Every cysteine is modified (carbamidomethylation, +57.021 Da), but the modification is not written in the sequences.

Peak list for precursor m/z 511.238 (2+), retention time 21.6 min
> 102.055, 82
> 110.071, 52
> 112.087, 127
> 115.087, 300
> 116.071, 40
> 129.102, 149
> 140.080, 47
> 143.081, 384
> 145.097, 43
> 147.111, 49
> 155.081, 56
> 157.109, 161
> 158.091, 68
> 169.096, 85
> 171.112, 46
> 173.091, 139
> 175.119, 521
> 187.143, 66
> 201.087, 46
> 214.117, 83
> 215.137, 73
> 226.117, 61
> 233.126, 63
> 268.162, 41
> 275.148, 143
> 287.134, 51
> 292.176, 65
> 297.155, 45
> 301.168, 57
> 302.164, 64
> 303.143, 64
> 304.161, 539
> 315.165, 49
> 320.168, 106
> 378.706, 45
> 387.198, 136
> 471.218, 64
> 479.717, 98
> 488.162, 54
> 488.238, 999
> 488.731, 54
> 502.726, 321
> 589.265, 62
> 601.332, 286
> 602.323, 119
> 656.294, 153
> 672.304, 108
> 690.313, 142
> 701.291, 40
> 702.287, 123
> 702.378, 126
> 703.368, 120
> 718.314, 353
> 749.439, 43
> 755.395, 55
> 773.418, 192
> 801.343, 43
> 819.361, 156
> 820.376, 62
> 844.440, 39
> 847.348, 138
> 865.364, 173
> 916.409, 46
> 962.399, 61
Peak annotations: y1 +R (175.12); y2 +E (304.16); y7 (865.36); b2 +RY (320.17); b5 +PS[+27.9949]G (589.27); b6 +E (718.31); b7 +E (847.35); y1-H2O (157.11); y1-NH3 (158.09); y2-NH3 (287.13); b2-H2O (302.16); b2-NH3 (303.14); b6-NH3 (701.29); a2 (292.18); a6 (690.31); a7 (819.36); precursor-NH3²⁺ (502.73); immonium E (102.06); immonium R-NH3 (112.09)
Proposed peptide: RYPS[+27.9949]GEER, very likely, 85%
Theoretical neutral mass: 1020.4625 Da; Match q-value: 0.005; From protein: NADH dehydrogenase [ubiquinone] iron-sulfur protein 8, mitochondrial (Ndufs8, Q8K3J1); Protein positions: 105-112

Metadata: Species: Mus musculus. The sample: genotype: wild type; material: heart; extract: integral membrane fraction (carbonate-extracted); time: adult. Peptides were generated by digestion with trypsin.